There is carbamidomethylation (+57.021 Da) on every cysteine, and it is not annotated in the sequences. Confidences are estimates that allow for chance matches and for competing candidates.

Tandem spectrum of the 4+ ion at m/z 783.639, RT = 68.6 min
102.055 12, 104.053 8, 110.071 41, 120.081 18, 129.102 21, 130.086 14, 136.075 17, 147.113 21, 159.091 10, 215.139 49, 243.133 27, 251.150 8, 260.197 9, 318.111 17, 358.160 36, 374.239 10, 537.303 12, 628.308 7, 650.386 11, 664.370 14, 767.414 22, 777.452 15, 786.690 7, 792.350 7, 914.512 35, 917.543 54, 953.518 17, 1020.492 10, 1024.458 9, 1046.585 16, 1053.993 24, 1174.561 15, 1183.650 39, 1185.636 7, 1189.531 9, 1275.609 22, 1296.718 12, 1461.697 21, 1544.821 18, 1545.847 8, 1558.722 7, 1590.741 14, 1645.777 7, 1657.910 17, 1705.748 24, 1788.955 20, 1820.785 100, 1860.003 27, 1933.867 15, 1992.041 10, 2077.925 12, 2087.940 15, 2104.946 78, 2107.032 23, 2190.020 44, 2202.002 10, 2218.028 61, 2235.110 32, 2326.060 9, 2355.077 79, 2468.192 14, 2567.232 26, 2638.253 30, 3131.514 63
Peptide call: RLRPEDMFETWEDDLNGIHIVAFAEK
Match confidence: 99%
Formula: C140H211N37O43S | Monoisotopic mass: 3130.5182 Da | Intensity explained: 59% | Backbone bonds with an ion: 16 of 25 | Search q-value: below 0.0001 | Organism: Mus musculus | Observed mass: 3130.527 Da | Residues whose order the peaks leave open: R1-D6, M7-E9, F23-E25
Peak labels:
1820.785 → b14
2355.077 → b19
2104.946 → b17
3131.514 → parent
2218.028 → b18
2190.020 → a18
110.071 → imm H
914.512 → y8
2638.253 → b22
2567.232 → b21
1705.748 → b13
767.414 → b6
1275.609 → b10
1461.697 → b11
129.102 → y1-18
147.113 → y1
120.081 → imm F
777.452 → y7
1933.867 → b15
1174.561 → b9
2087.940 → b17-17
2468.192 → b20
1590.741 → b12
664.370 → y6
130.086 → y1-17
102.055 → imm E
159.091 → imm W
1024.458 → b16(2+)
104.053 → imm M
251.150 → int IH
Likely co-fragmented peptide: IEDMAMLTFLHEPAVLYNLK (3+), giving b2 243.133, y2 260.197, b3 358.160, y3 374.239, y4 537.303, y5 650.386, y8 917.543, y9 1046.585, y10 1183.650, y16 1860.003, y19 2235.110

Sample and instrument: The sample under study is from Mus musculus. Experimental condition: material: heart. For digestion, trypsin was used. The spectra were recorded on Q Exactive.